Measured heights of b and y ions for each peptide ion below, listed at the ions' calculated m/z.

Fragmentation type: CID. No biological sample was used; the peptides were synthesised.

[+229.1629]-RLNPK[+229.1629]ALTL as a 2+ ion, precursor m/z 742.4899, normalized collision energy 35
386.271 : 140 "b1",
387.768 : 20 "y5 2+",
499.355 : 50 "b2",
534.358 : 270 "b5 2+",
569.877 : 529 "b6 2+",
613.398 : 310 "b3",
626.419 : 999 "b7 2+",
676.943 : 480 "b8 2+",
710.451 : 60 "b4",
774.529 : 20 "y5",
871.581 : 350 "y6",
985.624 : 130 "y7",
1067.709 : 20 "b5",
1098.708 : 220 "y8",
1138.746 : 20 "b6",
1251.830 : 20 "b7"

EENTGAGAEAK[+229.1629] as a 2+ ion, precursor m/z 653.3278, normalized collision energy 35
259.092 : 20 "b2",
373.135 : 30 "b3",
376.276 : 410 "y1",
416.740 : 10 "y7 2+",
447.313 : 679 "y2",
467.264 : 80 "y8 2+",
474.183 : 50 "b4",
524.285 : 190 "y9 2+",
531.205 : 40 "b5",
576.355 : 709 "y3",
588.807 : 20 "y10 2+",
602.242 : 150 "b6",
647.393 : 100 "y4",
704.414 : 999 "y5",
730.300 : 90 "b8",
775.451 : 240 "y6",
832.473 : 360 "y7",
859.343 : 110 "b9",
930.380 : 100 "b10",
933.520 : 100 "y8",
1047.563 : 20 "y9"

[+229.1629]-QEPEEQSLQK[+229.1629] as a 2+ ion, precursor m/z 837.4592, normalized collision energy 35
358.229 : 260 "b1",
376.276 : 170 "y1",
487.271 : 609 "b2",
504.334 : 140 "y2",
584.324 : 20 "b3",
594.327 : 10 "y8 2+",
617.418 : 100 "y3",
704.450 : 190 "y4",
713.367 : 160 "b4",
842.409 : 150 "b5",
961.552 : 160 "y6",
970.468 : 120 "b6",
1057.500 : 80 "b7",
1090.594 : 30 "y7",
1170.584 : 130 "b8",
1187.647 : 999 "y8",
1298.643 : 210 "b9",
1316.690 : 230 "y9"

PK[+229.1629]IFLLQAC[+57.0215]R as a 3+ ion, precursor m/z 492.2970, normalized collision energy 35
175.119 : 40 "y1",
228.163 : 20 "b2 2+",
267.626 : 20 "y4 2+",
284.705 : 210 "b3 2+",
324.168 : 60 "y5 2+",
335.150 : 110 "y2",
358.239 : 390 "b4 2+",
380.710 : 30 "y6 2+",
406.187 : 330 "y3",
414.781 : 659 "b5 2+",
454.245 : 130 "y7 2+",
455.318 : 290 "b2",
471.323 : 999 "b6 2+",
510.787 : 80 "y8 2+",
534.245 : 539 "y4",
535.352 : 490 "b7 2+",
568.402 : 250 "b3",
570.871 : 130 "b8 2+",
647.329 : 539 "y5",
650.886 : 60 "b9 2+",
689.416 : 40 "y9 2+",
715.470 : 70 "b4",
760.413 : 320 "y6",
828.555 : 90 "b5",
907.482 : 90 "y7",
941.639 : 10 "b6"

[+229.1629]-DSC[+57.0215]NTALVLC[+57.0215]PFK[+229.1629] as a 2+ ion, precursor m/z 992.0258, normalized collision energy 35
345.197 : 100 "b1",
376.276 : 280 "y1",
432.229 : 40 "b2",
523.344 : 40 "y2",
592.260 : 50 "b3",
620.397 : 999 "y3",
706.303 : 140 "b4",
780.428 : 799 "y4",
807.350 : 200 "b5",
878.388 : 639 "b6",
893.512 : 709 "y5",
1090.540 : 779 "b8",
1105.664 : 230 "y7",
1176.701 : 200 "y8",
1203.624 : 529 "b9",
1277.749 : 80 "y9",
1363.655 : 400 "b10",
1391.792 : 60 "y10",
1551.823 : 30 "y11",
1607.776 : 110 "b12",
1638.854 : 110 "y12"

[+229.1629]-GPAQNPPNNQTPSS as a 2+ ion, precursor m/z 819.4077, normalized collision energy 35
290.135 : 303 "y3",
391.182 : 157 "y4",
455.282 : 22 "b3",
519.241 : 56 "y5",
583.340 : 157 "b4",
633.284 : 45 "y6",
697.383 : 999 "b5",
747.327 : 22 "y7",
794.436 : 135 "b6",
844.380 : 22 "y8",
941.432 : 640 "y9",
1005.531 : 22 "b8",
1055.475 : 135 "y10",
1119.574 : 34 "b9",
1183.534 : 135 "y11",
1247.633 : 168 "b10",
1348.681 : 786 "b11",
1351.624 : 22 "y13"